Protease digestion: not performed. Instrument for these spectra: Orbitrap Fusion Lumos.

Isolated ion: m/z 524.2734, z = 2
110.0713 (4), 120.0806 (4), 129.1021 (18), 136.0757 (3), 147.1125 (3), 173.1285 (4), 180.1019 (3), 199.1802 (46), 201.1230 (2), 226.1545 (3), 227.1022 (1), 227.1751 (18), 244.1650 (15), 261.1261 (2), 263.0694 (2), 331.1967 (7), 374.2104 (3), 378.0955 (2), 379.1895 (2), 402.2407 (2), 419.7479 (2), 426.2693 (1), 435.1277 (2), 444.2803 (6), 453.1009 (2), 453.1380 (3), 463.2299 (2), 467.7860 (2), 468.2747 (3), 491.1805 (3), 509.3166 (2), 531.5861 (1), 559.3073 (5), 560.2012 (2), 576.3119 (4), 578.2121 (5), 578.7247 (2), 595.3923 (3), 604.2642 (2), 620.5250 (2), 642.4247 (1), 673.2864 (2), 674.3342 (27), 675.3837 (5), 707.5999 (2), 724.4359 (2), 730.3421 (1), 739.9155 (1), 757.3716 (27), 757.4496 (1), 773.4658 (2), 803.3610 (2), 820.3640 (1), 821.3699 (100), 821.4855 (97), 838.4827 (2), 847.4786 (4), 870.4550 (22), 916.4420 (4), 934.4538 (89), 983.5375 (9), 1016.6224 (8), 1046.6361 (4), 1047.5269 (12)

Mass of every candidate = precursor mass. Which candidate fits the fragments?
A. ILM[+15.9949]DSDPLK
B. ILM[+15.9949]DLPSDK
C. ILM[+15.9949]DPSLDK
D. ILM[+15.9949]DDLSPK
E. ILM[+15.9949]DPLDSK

The peptide is ILM[+15.9949]DDLSPK (D).

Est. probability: 0.99
Peak assignments:
mz,ion
129.1021,y1-H2O
147.1125,y1
173.1285,internal-LS-CO
199.1802,a2
201.1230,internal-LS
226.1545,y2-H2O
227.1751,b2
244.1650,y2
261.1261,internal-LM[+15.9949]
263.0694,internal-M[+15.9949]D
331.1967,y3
374.2104,b3
378.0955,internal-M[+15.9949]DD
426.2693,y4-H2O
444.2803,y4
491.1805,internal-LM[+15.9949]DD
559.3073,y5
604.2642,b5
674.3342,y6
757.3716,y7-CH4SO
803.3610,y7-H2O
821.3699,y7
870.4550,y8-CH4SO
916.4420,y8-H2O
934.4538,y8